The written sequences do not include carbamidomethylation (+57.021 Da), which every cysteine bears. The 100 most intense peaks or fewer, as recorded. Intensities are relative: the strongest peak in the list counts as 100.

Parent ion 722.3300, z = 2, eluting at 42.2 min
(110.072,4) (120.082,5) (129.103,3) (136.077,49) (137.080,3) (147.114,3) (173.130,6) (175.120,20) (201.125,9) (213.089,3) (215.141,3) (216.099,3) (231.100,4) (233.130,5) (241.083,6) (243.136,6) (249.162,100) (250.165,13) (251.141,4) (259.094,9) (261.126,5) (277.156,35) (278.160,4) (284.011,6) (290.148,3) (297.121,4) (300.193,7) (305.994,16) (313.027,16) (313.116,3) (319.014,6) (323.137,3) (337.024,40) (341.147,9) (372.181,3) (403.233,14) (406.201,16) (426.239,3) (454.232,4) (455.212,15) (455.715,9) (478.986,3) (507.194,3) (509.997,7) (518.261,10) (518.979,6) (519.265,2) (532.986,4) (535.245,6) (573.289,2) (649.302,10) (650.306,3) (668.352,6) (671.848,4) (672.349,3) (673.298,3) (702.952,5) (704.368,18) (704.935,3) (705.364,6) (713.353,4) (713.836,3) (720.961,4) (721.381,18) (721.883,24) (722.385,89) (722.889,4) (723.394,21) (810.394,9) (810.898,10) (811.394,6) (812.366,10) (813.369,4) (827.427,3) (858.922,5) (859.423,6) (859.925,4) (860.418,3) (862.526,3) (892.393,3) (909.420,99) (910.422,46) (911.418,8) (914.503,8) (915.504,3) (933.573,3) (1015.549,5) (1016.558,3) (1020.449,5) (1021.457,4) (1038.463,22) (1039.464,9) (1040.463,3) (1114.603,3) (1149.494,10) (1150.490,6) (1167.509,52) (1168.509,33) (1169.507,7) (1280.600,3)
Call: YIEEPYMDIDR (prob. 99%)
Calculated monoisotopic mass: 1442.6388 Da | Matched intensity: 59% | Cleavages seen: 10 of 10 | Protein: Short transient receptor potential channel 4-associated protein (TRPC4AP, Q8TEL6) | Position in protein: 782-792
Annotation:
immonium Y: 136.077
immonium Y iso1: 137.080
y1: 175.120
int(IE-CO): 215.141
int(EE-CO): 231.100
int(PY-CO): 233.130
int(EE-H2O): 241.083
int(IE): 243.136
a2: 249.162
a2 iso1: 250.165
int(EE): 259.094
int(PY): 261.126
b2: 277.156
b2 iso1: 278.160
y2: 290.148
int(IEE): 372.181
y3: 403.233
b3: 406.201
y7(2+): 455.212
y7(2+) iso1: 455.715
int(PYMD): 507.194
y4: 518.261
y4 iso1: 519.265
b4: 535.245
y5: 649.302
y5 iso1: 650.306
y6: 812.366
y6 iso1: 813.369
y7-NH3: 892.393
y7: 909.420
y7 iso1: 910.422
y7 iso2: 911.418
y8-H2O: 1020.449
y8-H2O iso1: 1021.457
y8: 1038.463
y8 iso1: 1039.464
y8 iso2: 1040.463
y9-H2O: 1149.494
y9-H2O iso1: 1150.490
y9: 1167.509
y9 iso1: 1168.509
y9 iso2: 1169.507
y10: 1280.600

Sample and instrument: Taxonomy: Homo sapiens. The data were collected using HCD fragmentation.